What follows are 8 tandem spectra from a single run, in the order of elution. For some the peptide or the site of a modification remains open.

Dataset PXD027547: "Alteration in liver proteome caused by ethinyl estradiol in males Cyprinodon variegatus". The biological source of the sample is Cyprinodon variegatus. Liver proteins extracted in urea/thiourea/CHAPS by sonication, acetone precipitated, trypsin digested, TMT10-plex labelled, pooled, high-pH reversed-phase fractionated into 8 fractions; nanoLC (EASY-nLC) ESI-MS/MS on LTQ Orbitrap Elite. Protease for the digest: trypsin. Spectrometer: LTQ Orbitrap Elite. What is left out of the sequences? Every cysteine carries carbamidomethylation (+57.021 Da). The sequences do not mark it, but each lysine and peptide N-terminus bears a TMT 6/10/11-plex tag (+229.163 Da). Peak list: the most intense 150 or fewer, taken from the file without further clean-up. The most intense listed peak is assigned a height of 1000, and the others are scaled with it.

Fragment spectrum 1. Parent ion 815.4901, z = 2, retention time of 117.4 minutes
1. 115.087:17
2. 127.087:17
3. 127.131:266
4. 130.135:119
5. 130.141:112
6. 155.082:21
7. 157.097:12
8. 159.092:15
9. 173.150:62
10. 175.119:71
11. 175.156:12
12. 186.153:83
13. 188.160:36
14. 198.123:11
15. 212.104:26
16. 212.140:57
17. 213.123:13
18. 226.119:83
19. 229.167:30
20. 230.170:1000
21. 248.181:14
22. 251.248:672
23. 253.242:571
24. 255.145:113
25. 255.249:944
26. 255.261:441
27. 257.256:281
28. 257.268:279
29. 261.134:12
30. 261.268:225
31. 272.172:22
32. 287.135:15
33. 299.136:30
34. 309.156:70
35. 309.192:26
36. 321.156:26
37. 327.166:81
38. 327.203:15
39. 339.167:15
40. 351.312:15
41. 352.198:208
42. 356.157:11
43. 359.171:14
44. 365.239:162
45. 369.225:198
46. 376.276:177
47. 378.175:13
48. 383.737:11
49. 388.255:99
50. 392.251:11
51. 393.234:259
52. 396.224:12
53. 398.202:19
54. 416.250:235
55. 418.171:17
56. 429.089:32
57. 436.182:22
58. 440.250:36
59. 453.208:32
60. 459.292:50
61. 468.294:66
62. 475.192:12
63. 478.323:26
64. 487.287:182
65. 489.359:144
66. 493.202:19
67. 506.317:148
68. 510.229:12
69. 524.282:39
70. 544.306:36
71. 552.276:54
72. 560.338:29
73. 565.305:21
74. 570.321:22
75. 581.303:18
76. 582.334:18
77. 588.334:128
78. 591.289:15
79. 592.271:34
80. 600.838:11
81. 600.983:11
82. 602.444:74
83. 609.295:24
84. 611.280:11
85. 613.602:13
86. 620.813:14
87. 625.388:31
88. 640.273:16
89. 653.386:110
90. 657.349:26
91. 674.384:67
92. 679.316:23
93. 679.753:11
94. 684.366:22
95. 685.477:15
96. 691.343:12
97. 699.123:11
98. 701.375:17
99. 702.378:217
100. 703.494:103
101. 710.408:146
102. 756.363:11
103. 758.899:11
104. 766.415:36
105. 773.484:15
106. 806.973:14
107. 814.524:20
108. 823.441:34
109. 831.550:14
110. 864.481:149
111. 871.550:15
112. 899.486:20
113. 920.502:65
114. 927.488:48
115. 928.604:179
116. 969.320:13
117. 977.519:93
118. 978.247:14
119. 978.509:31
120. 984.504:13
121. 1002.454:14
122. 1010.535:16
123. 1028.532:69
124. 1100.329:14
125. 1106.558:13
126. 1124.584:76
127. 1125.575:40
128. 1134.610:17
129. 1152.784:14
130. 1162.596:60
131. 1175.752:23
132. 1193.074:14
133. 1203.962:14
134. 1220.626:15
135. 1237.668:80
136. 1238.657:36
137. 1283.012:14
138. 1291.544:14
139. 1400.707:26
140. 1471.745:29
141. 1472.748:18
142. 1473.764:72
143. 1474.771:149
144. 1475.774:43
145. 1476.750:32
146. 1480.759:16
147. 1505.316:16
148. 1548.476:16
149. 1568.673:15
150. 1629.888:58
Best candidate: WATNPQTIIK [0.99]
Calculated mass: 1628.9656 Da
Explained intensity: 31%
Interpreted peaks: 127.131: tag reporter; 130.135: tag reporter; 130.141: tag reporter; 159.092: immonium W; 230.170: cleaved tag; 376.276: y1; 388.255: a1; 416.250: b1; 459.292: a2; 487.287: b2; 489.359: y2; 560.338: a3; 570.321: b3-H2O; 588.334: b3; 602.444: y3; 674.384: a4; 684.366: b4-H2O; 685.477: y4-H2O; 702.378: b4; 703.494: y4; 806.973: precursor-NH3²⁺; 831.550: y5; 927.488: b6; 928.604: y6; 1010.535: b7-H2O; 1028.532: b7; 1124.584: b8-NH3; 1237.668: b9-NH3
Probably mixed in: YLFGPGPSNVPPR/2 at m/z 815.45, with 175.119: y1; 272.172: y2; 369.225: y3; 468.294: y4; 506.317: b2; 582.334: y5; 653.386: b3; 710.408: b4; 823.441: y8; 864.481: b6; 977.519: y10

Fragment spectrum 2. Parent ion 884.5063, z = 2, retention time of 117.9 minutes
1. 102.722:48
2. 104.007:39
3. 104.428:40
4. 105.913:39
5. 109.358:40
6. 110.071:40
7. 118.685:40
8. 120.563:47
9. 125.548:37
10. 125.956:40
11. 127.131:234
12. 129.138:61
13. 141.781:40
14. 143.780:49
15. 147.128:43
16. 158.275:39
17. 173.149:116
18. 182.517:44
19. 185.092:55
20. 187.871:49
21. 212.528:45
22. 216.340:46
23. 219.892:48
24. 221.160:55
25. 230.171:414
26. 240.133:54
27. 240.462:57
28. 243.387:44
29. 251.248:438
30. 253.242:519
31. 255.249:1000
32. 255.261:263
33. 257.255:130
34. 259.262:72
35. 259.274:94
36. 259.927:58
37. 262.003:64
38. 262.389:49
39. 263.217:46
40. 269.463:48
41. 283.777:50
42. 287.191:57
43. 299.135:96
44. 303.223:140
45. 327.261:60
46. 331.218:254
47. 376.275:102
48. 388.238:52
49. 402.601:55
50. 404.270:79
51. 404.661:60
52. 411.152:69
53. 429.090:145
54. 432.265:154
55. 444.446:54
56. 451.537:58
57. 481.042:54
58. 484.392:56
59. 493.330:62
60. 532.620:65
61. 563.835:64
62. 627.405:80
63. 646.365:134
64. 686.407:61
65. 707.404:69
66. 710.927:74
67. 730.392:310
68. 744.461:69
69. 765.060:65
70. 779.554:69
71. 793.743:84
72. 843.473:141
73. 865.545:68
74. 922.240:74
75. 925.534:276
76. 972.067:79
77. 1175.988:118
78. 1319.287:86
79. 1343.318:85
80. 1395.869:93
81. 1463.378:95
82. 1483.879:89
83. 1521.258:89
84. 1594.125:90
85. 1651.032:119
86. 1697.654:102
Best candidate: TTPSNLPAAFYK [0.99]
Calculated mass: 1766.9973 Da
Explained intensity: 24%
Interpreted peaks: 127.131: tag reporter; 129.138: tag reporter; 230.171: cleaved tag; 303.223: a1; 331.218: b1; 376.275: y1; 404.270: a2; 432.265: b2; 686.407: y3; 730.392: b5; 843.473: b6; 925.534: y6

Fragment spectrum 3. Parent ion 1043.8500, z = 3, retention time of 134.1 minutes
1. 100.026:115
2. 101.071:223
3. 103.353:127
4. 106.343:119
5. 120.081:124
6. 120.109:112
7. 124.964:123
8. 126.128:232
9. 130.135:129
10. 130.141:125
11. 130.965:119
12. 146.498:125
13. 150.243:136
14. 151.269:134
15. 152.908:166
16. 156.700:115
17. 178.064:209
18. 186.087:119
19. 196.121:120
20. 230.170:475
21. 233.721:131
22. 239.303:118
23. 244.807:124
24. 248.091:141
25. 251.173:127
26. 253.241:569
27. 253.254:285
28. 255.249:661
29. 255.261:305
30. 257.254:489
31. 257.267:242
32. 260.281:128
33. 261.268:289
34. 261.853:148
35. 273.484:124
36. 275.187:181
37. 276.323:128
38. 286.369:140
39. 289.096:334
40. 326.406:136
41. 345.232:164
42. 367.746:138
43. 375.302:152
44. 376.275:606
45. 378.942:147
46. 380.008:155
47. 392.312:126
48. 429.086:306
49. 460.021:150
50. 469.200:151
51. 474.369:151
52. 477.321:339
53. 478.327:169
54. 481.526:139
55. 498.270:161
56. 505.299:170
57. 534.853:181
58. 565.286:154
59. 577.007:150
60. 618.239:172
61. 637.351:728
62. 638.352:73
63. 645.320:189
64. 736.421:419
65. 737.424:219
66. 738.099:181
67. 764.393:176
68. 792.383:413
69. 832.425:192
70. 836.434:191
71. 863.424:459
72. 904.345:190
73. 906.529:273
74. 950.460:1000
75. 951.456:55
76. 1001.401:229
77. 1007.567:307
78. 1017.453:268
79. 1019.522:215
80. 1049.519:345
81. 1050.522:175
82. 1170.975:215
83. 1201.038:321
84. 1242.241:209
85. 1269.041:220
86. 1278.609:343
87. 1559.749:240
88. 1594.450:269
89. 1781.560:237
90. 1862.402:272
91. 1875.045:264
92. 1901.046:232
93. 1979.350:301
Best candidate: TGPCFASVNNQMCQGQLTGIVCTK [0.90]
Calculated mass: 3128.5281 Da
Explained intensity: 34%
Interpreted peaks: 101.071: immonium Q; 120.081: immonium F; 126.128: tag reporter; 130.135: tag reporter; 130.141: tag reporter; 230.170: cleaved tag; 376.275: y1; 477.321: y2; 478.327: y2+i; 637.351: y3; 638.352: y3+i; 645.320: b4; 736.421: y4; 737.424: y4+i; 764.393: a5; 792.383: b5; 863.424: b6; 906.529: y6; 950.460: b7; 951.456: b7+i; 1007.567: y7; 1049.519: b8; 1050.522: b8+i

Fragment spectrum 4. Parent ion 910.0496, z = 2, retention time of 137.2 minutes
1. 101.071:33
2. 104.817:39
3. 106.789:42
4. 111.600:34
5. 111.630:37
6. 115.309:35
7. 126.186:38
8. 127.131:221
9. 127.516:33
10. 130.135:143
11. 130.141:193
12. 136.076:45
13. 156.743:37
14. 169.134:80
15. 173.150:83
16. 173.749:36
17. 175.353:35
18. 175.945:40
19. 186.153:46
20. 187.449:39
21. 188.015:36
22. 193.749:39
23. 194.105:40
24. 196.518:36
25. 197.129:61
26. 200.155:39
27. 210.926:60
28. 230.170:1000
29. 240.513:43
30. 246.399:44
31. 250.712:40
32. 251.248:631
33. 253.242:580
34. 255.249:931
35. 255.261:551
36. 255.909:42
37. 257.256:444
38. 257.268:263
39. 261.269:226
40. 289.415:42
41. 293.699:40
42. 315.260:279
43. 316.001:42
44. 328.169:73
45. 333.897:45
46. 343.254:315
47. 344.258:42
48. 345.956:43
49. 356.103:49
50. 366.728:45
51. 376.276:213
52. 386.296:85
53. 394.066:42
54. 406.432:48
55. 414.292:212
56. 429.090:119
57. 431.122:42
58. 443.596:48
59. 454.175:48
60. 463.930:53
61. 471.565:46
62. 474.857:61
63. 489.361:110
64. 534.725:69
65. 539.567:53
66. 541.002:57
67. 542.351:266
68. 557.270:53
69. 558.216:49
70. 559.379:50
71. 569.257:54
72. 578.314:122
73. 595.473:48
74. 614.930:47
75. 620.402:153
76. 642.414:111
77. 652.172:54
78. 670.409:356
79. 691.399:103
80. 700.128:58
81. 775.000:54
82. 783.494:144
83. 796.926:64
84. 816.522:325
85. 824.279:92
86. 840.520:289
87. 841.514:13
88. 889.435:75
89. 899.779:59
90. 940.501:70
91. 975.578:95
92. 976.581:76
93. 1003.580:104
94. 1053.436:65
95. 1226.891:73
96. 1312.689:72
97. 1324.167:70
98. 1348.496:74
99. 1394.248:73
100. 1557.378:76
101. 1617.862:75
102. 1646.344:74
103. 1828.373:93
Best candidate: IAQQIGYPVMIK [0.99]
Calculated mass: 1818.0843 Da
Explained intensity: 39%
Interpreted peaks: 101.071: immonium Q; 127.131: tag reporter; 130.135: tag reporter; 130.141: tag reporter; 136.076: immonium Y; 230.170: cleaved tag; 315.260: a1; 328.169: int PVM; 343.254: b1; 344.258: b1+i; 376.276: y1; 386.296: a2; 414.292: b2; 489.361: y2; 542.351: b3; 620.402: y3; 642.414: a4; 670.409: b4; 783.494: b5; 816.522: y5; 840.520: b6; 975.578: a7; 976.581: a7+i; 1003.580: b7

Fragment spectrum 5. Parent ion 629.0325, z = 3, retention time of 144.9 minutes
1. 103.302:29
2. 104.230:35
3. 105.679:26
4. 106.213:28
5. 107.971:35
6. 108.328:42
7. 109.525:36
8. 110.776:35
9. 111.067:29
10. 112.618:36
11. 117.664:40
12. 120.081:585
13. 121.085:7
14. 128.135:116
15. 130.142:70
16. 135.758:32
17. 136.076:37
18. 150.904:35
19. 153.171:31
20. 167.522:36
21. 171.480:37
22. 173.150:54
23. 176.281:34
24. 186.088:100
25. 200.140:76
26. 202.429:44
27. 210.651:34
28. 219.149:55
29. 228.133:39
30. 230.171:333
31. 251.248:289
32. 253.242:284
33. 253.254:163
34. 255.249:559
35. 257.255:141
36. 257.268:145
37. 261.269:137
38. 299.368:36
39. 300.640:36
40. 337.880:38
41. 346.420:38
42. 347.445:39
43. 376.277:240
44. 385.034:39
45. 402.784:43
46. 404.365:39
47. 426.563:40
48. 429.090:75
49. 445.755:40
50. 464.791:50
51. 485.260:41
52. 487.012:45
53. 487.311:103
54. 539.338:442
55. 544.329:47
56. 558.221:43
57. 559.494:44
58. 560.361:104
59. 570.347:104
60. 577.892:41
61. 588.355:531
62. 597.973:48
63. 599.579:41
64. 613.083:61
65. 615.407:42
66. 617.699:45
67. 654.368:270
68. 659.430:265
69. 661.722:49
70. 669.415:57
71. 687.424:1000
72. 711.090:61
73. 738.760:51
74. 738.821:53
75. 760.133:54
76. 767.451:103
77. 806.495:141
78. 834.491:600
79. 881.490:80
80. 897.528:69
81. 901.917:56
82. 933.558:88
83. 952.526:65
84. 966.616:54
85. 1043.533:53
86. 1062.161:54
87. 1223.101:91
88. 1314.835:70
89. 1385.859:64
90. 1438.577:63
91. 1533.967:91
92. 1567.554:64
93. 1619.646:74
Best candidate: IGSTVFVANLDYK [0.99]
Calculated mass: 1884.0762 Da
Explained intensity: 55%
Interpreted peaks: 120.081: immonium F; 121.085: immonium F+i; 128.135: tag reporter; 130.142: tag reporter; 136.076: immonium Y; 186.088: int AN; 200.140: int NL-CO; 228.133: int NL; 230.171: cleaved tag; 376.277: y1; 487.311: b3; 539.338: y2; 560.361: a4; 570.347: b4-H2O; 588.355: b4; 654.368: y3; 659.430: a5; 669.415: b5-H2O; 687.424: b5; 767.451: y4; 806.495: a6; 834.491: b6; 881.490: y5; 933.558: b7; 952.526: y6

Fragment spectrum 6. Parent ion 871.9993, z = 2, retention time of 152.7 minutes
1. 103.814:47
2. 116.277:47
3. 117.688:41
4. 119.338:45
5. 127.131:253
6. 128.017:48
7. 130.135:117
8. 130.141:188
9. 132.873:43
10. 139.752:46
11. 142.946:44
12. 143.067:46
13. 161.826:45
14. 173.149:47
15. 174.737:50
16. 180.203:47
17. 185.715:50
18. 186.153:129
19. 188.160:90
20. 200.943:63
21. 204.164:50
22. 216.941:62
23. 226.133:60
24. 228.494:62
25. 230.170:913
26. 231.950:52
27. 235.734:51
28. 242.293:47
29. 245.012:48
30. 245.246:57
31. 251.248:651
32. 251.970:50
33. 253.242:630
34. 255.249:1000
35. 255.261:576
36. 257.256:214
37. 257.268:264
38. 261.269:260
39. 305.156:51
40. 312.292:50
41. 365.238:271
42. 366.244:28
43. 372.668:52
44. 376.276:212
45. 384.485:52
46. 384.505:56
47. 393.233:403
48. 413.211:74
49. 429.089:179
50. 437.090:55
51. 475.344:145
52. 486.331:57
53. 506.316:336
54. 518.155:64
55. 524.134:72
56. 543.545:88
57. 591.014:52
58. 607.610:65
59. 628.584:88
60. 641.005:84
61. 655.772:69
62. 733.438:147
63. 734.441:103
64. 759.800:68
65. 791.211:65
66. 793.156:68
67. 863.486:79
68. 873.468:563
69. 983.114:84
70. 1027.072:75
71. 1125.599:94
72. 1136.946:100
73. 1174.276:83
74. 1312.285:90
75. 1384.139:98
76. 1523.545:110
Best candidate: YLLGGFECVVK [0.99]
Calculated mass: 1741.9843 Da
Explained intensity: 29%
Interpreted peaks: 127.131: tag reporter; 130.135: tag reporter; 130.141: tag reporter; 230.170: cleaved tag; 365.238: a1; 366.244: a1+i; 376.276: y1; 393.233: b1; 475.344: y2; 506.316: b2; 733.438: b5; 734.441: b5+i; 863.486: y5

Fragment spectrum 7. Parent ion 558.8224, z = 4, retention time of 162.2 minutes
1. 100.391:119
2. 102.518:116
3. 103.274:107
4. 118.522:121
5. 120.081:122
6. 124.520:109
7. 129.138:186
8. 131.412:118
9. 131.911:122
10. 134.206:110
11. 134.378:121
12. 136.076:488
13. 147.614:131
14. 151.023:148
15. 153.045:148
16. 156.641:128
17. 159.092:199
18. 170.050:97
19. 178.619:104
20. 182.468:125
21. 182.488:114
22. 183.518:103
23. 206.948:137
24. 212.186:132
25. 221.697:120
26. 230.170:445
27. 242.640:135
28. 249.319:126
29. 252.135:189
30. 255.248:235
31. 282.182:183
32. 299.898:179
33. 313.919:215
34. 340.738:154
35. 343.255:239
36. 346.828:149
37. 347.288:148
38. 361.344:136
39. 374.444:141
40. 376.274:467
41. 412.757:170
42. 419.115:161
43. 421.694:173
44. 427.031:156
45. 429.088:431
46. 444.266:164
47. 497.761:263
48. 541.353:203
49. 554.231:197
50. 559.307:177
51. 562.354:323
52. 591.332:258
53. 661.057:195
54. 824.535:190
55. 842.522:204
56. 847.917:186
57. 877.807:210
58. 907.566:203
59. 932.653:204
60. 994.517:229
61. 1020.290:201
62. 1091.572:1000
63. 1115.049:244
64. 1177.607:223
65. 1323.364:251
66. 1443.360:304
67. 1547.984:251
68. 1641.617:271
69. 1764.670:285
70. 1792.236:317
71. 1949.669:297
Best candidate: LPTVTTIVSPPGYDWK [0.90]
Calculated mass: 2231.2608 Da
Explained intensity: 30%
Interpreted peaks: 129.138: tag reporter; 136.076: immonium Y; 159.092: immonium W; 230.170: cleaved tag; 252.135: int PPG; 343.255: b1; 376.274: y1; 497.761: y6²⁺; 541.353: b3; 562.354: y2; 842.522: b6; 994.517: y6; 1091.572: y7

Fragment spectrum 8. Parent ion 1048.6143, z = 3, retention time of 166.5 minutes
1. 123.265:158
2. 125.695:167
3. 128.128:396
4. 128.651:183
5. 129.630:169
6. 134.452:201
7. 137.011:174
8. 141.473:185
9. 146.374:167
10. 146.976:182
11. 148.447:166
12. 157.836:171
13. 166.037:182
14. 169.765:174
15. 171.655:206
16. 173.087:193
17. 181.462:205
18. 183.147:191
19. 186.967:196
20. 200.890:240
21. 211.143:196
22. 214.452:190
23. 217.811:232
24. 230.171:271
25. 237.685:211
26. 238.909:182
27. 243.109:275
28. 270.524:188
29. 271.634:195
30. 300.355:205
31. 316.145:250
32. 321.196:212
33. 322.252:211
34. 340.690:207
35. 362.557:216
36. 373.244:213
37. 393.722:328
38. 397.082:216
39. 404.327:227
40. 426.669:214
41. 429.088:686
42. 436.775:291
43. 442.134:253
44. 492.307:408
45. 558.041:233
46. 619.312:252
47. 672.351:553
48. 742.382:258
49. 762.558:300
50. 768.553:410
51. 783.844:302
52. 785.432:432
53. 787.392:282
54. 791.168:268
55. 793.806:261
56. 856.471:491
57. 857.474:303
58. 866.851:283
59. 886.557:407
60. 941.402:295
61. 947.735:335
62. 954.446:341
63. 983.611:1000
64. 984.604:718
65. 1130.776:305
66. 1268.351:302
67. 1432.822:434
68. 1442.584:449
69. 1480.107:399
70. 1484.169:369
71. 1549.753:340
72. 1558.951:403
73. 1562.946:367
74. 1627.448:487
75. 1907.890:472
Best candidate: QANELAQTVNQGLIAAPLVPPQITAK [0.60]; alternatively something unlisted [0.40]
Interpreted peaks: 128.128: tag reporter; 230.171: cleaved tag; 492.307: y7²⁺; 672.351: b4; 785.432: b5; 856.471: b6; 857.474: b6+i; 886.557: y6; 983.611: y7